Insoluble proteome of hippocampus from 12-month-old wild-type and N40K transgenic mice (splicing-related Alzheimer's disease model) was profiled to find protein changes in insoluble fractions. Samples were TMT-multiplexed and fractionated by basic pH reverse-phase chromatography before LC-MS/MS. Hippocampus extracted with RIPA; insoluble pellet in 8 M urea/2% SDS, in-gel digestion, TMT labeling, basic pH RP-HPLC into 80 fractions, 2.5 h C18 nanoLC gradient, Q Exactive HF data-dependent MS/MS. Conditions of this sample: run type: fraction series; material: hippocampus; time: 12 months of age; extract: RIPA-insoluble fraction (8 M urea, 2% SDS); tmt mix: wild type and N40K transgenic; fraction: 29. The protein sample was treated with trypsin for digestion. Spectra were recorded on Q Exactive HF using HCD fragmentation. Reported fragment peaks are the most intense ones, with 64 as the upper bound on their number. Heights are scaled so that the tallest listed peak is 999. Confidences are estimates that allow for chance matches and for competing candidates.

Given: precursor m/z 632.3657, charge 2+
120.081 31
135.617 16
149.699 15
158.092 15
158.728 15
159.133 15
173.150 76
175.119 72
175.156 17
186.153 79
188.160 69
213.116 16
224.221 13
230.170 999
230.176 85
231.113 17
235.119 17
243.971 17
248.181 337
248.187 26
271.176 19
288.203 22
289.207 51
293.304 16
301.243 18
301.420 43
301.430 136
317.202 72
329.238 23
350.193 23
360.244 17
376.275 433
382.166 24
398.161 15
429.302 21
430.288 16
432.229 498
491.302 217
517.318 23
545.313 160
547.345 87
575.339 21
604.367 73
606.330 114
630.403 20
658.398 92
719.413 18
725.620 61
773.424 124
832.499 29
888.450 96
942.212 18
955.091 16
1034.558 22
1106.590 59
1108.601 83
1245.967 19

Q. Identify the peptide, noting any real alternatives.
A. [TMT6plex]-SDLIDDK[TMT6plex]
Certainty: high, 90%
Also possible: [TMT6plex]-SDLLDDK[TMT6plex], very low, 10%
Leucine and isoleucine cannot be told apart here.

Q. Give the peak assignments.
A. whole tag 230.170; a1 289.207; b1 317.202; y1 376.275; b2 432.229; y2 491.302; a3 517.318; b3 545.313; y3 606.330; a4 630.403; b4 658.398; y4 719.413; b5 773.424; y5 832.499; b6 888.450

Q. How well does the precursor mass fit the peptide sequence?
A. Theoretical m/z = 632.3635, thus error = +3.5 ppm.